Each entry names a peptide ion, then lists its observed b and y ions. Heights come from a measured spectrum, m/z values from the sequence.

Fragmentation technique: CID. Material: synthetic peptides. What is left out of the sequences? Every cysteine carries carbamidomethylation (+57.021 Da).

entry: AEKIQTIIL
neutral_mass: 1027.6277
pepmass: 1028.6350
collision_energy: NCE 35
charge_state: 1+
mass: [329.182,358.270,442.266,459.318,570.325,587.376,671.372,700.460,784.456,828.555,897.540,957.598]
height: [1,1,7,1,11,2,10,1,99,5,100,1]
assignment: ["b(3)","y(3)","b(4)","y(4)","b(5)","y(5)","b(6)","y(6)","b(7)","y(7)","b(8)","y(8)"]

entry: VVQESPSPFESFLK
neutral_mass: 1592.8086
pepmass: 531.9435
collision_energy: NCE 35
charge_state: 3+
mass: [199.144,204.136,260.197,312.174,327.203,385.708,407.265,434.234,456.245,477.750,494.297,526.277,543.277,569.793,623.340,634.314,640.330,727.362,747.877,770.408,867.461,954.493,971.483,1051.546,1138.578,1187.558]
height: [17,1,2,2,6,4,2,100,2,33,14,2,2,3,22,3,16,10,9,16,21,3,1,1,1,1]
assignment: ["b(2)","y(3)++","y(2)","y(5)++","b(3)","y(6)++","y(3)","y(7)++","b(4)","y(8)++","y(4)","y(9)++","b(5)","y(10)++","y(5)","y(11)++","b(6)","b(7)","y(13)++","y(6)","y(7)","y(8)","b(9)","y(9)","y(10)","b(11)"]

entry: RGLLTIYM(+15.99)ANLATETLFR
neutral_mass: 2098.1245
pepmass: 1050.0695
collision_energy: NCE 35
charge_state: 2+
mass: [322.187,435.271,440.298,518.286,532.790,536.319,541.346,568.309,575.308,654.430,665.362,667.368,717.892,723.358,766.409,782.414,817.493,830.424,832.937,837.446,889.479,943.508,950.531,964.528,1035.566,1064.573,1135.611,1149.609,1262.693,1282.646,1333.730,1434.777,1445.709,1558.793,1563.820,1664.868,1772.925,1777.952,1925.020,1943.031]
height: [11,13,5,12,3,100,28,11,15,42,28,12,23,8,24,21,40,20,34,38,21,35,67,42,47,29,28,18,24,21,26,7,19,3,69,13,5,12,32,21]
assignment: ["y(2)","y(3)","b(4)","b(9)++","y(9)++","y(4)","b(5)","y(10)++","b(10)++","b(6)","y(5)","b(12)++","b(13)++","y(12)++","y(6)","b(14)++","b(7)","y(14)++","b(15)++","y(7)","b(16)++","y(16)++","y(8)","b(8)","b(9)","y(9)","y(10)","b(10)","b(11)","y(11)","b(12)","b(13)","y(12)","y(13)","b(14)","b(15)","y(15)","b(16)","b(17)","y(17)"]

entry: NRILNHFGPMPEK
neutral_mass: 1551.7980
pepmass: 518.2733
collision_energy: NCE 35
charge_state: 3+
mass: [147.113,187.108,249.163,252.628,271.151,276.155,301.154,306.185,373.208,374.714,384.235,403.199,448.248,471.729,476.759,497.319,504.249,525.286,528.750,585.292,590.806,601.301,611.362,639.332,641.834,658.323,703.854,719.885,748.421,805.391,895.490,942.450,952.511,1049.564,1056.493,1169.577,1180.604]
height: [1,1,1,1,2,2,5,1,24,88,3,9,46,12,37,22,10,5,1,2,38,22,38,4,5,100,62,1,31,38,3,1,1,1,1,1,1]
assignment: ["y(1)","y(3)++","b(4)++","y(4)++","b(2)","y(2)","y(5)++","b(5)++","y(3)","b(6)++","b(3)","y(7)++","b(7)++","y(8)++","b(8)++","b(4)","y(4)","b(9)++","y(9)++","y(10)++","b(10)++","y(5)","b(5)","b(11)++","y(11)++","y(6)","b(12)++","y(12)++","b(6)","y(7)","b(7)","y(8)","b(8)","b(9)","y(9)","y(10)","b(10)"]

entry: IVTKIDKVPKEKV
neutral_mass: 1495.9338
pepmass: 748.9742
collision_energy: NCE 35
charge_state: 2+
mass: [246.181,314.207,375.224,442.302,497.818,503.319,528.327,555.386,561.866,592.374,600.372,626.387,642.898,670.413,690.435,692.432,699.440,798.508,827.535,897.577,942.562,1055.646,1122.724,1183.741,1251.767,1284.789,1383.857]
height: [5,3,2,4,1,3,1,12,7,15,66,12,53,30,100,12,50,5,19,64,24,25,6,4,7,4,1]
assignment: ["y(2)","b(3)","y(3)","b(4)","b(9)++","y(4)","y(9)++","b(5)","b(10)++","y(10)++","y(5)","b(11)++","y(11)++","b(6)","b(12)++","y(12)++","y(6)","b(7)","y(7)","b(8)","y(8)","y(9)","b(10)","y(10)","b(11)","y(11)","y(12)"]

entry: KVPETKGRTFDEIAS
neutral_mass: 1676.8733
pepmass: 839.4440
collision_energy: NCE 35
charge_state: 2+
mass: [290.171,325.223,419.214,454.266,498.243,499.293,534.241,555.314,562.291,572.827,612.815,630.341,677.336,681.309,683.409,694.862,725.862,740.430,751.404,775.396,782.357,786.923,896.531,938.458,995.479,997.579,1123.574,1144.647,1224.622,1259.674,1353.664,1388.717,1450.717,1501.801,1549.786,1572.838]
height: [1,1,1,1,1,1,1,1,1,2,4,5,3,1,3,9,100,1,21,14,1,48,2,1,10,1,3,2,5,5,1,1,13,1,1,1]
assignment: ["y(3)","b(3)","y(4)","b(4)","y(9)++","b(9)++","y(5)","b(5)","y(10)++","b(10)++","y(11)++","b(11)++","y(12)++","y(6)","b(6)","b(12)++","y(13)++","b(7)","b(13)++","y(14)++","y(7)","b(14)++","b(8)","y(8)","y(9)","b(9)","y(10)","b(10)","y(11)","b(11)","y(12)","b(12)","y(13)","b(13)","y(14)","b(14)"]

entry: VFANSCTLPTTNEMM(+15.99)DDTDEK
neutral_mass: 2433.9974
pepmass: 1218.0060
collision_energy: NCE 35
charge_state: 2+
mass: [391.182,432.224,492.230,519.256,607.257,622.226,679.287,722.284,723.274,780.334,828.342,869.319,893.419,958.882,990.471,1000.360,1002.398,1059.419,1091.519,1094.938,1129.402,1168.472,1192.567,1243.445,1306.610,1344.493,1435.652,1445.541,1542.593,1566.693,1655.677,1713.728,1756.725,1828.755,1916.756,1943.782]
height: [1,1,2,1,2,1,1,3,1,1,1,4,11,1,1,6,3,3,1,5,4,1,2,8,1,5,2,3,100,1,8,1,3,1,2,1]
assignment: ["y(3)","b(4)","y(4)","b(5)","y(5)","y(10)++","b(6)","y(6)","y(12)++","b(7)","y(14)++","y(7)","b(8)","y(16)++","b(9)","y(8)","y(17)++","y(18)++","b(10)","y(19)++","y(9)","y(20)++","b(11)","y(10)","b(12)","y(11)","b(13)","y(12)","y(13)","b(14)","y(14)","b(15)","y(15)","b(16)","y(16)","b(17)"]

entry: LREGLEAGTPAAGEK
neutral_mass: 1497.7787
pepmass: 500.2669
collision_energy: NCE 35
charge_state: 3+
mass: [147.113,167.092,200.121,228.632,238.129,270.192,276.155,285.174,286.656,333.177,337.179,349.695,365.690,385.214,399.235,401.209,404.214,413.725,464.248,475.251,512.775,522.272,548.293,569.341,572.304,583.812,612.323,615.304,673.352,676.844,693.355,698.383,730.373,769.420,801.410,826.442,927.489,930.453,1024.542]
height: [2,1,1,1,1,11,2,4,23,5,5,31,3,56,9,6,8,19,96,16,1,1,1,51,77,2,1,1,12,6,1,100,19,31,5,6,8,1,1]
assignment: ["y(1)","y(3)++","b(3)++","b(4)++","y(5)++","b(2)","y(2)","b(5)++","y(6)++","y(3)","y(7)++","b(6)++","y(8)++","b(7)++","b(3)","y(9)++","y(4)","b(8)++","b(9)++","y(5)","b(10)++","y(11)++","b(11)++","b(5)","y(6)","b(12)++","b(13)++","y(13)++","y(7)","b(14)++","y(14)++","b(6)","y(8)","b(7)","y(9)","b(8)","b(9)","y(10)","b(10)"]

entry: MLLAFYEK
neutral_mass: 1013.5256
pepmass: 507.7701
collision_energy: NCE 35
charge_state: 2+
mass: [147.113,245.132,276.155,358.216,385.708,429.253,439.219,442.250,576.321,586.287,657.324,739.385,770.408,868.427,883.492]
height: [1,30,1,12,2,5,3,1,2,11,30,1,100,2,11]
assignment: ["y(1)","b(2)","y(2)","b(3)","y(6)++","b(4)","y(3)","y(7)++","b(5)","y(4)","y(5)","b(6)","y(6)","b(7)","y(7)"]

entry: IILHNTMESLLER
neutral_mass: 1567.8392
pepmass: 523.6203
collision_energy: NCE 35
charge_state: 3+
mass: [175.119,209.126,227.175,265.668,296.184,304.162,309.184,340.259,346.708,412.228,417.246,439.226,476.750,477.318,489.750,530.330,546.771,576.808,591.361,615.301,617.362,633.350,671.843,692.409,697.871,728.385,746.404,823.449,877.445,952.492,978.492,1039.524,1092.535,1152.608,1229.594]
height: [4,1,10,4,1,26,7,1,4,19,100,4,24,10,2,13,1,42,1,2,41,20,67,9,3,15,44,9,2,7,1,7,1,1,1]
assignment: ["y(1)","y(3)++","b(2)","y(4)++","b(5)++","y(2)","y(5)++","b(3)","b(6)++","b(7)++","y(3)","y(7)++","b(8)++","b(4)","y(8)++","y(4)","y(9)++","b(10)++","b(5)","y(10)++","y(5)","b(11)++","y(11)++","b(6)","b(12)++","y(12)++","y(6)","b(7)","y(7)","b(8)","y(8)","b(9)","y(9)","b(10)","y(10)"]

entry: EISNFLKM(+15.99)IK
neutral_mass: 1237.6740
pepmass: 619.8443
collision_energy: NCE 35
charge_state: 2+
mass: [243.134,260.197,330.166,398.243,407.232,416.732,444.209,455.265,490.250,498.781,535.327,555.323,591.277,648.411,704.361,795.480,832.456,909.523,979.492,996.555,1092.576,1109.639]
height: [8,8,7,22,25,5,13,40,17,100,32,74,31,32,8,82,11,21,27,48,46,32]
assignment: ["b(2)","y(2)","b(3)","y(6)++","y(3)","b(7)++","b(4)","y(7)++","b(8)++","y(8)++","y(4)","y(9)++","b(5)","y(5)","b(6)","y(6)","b(7)","y(7)","b(8)","y(8)","b(9)","y(9)"]

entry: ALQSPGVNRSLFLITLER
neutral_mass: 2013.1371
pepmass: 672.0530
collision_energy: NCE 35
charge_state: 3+
mass: [209.126,304.162,313.187,316.192,372.734,400.219,417.246,446.269,462.257,497.272,505.773,518.293,546.327,554.293,562.315,624.377,631.377,635.849,653.362,681.399,692.391,730.933,744.461,759.444,767.405,799.457,851.486,855.999,891.530,915.515,920.520,923.506,972.057,1004.614,1010.538,1091.646,1123.622,1247.747,1270.690]
height: [1,3,7,1,1,9,6,4,5,1,3,26,1,6,25,4,29,26,27,7,27,3,12,7,1,12,100,4,24,61,7,4,1,2,1,1,3,1,1]
assignment: ["y(3)++","y(2)","b(3)","y(5)++","y(6)++","b(4)","y(3)","y(7)++","b(9)++","b(5)","b(10)++","y(4)","y(9)++","b(6)","b(11)++","y(10)++","y(5)","b(12)++","b(7)","y(11)++","b(13)++","y(12)++","y(6)","y(13)++","b(8)","b(15)++","y(15)++","b(16)++","y(7)","y(16)++","b(17)++","b(9)","y(17)++","y(8)","b(10)","y(9)","b(11)","y(10)","b(12)"]

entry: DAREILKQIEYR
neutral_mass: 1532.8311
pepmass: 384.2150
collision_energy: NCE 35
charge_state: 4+
mass: [169.595,172.090,175.119,187.071,234.116,236.611,276.164,279.492,290.658,293.153,317.187,318.850,338.182,343.172,349.695,354.687,354.882,399.559,418.735,449.930,453.914,467.225,472.215,473.609,475.277,477.772,531.819,534.314,580.309,585.299,596.340,598.835,674.391,680.367,698.383,708.367,826.478,836.462]
height: [2,1,6,8,1,5,1,90,6,22,10,5,100,3,10,9,9,42,33,63,8,30,14,8,78,27,8,78,1,12,2,3,1,1,5,1,4,1]
assignment: ["y(2)++","b(3)++","y(1)","b(2)","y(3)++","b(4)++","b(7)+++","y(6)+++","y(4)++","b(5)++","y(7)+++","b(8)+++","y(2)","b(3)","b(6)++","y(5)++","y(8)+++","b(10)+++","y(6)++","y(10)+++","b(11)+++","y(3)","b(4)","y(11)+++","y(7)++","b(8)++","y(8)++","b(9)++","y(4)","b(5)","y(9)++","b(10)++","y(10)++","b(11)++","b(6)","y(5)","b(7)","y(6)"]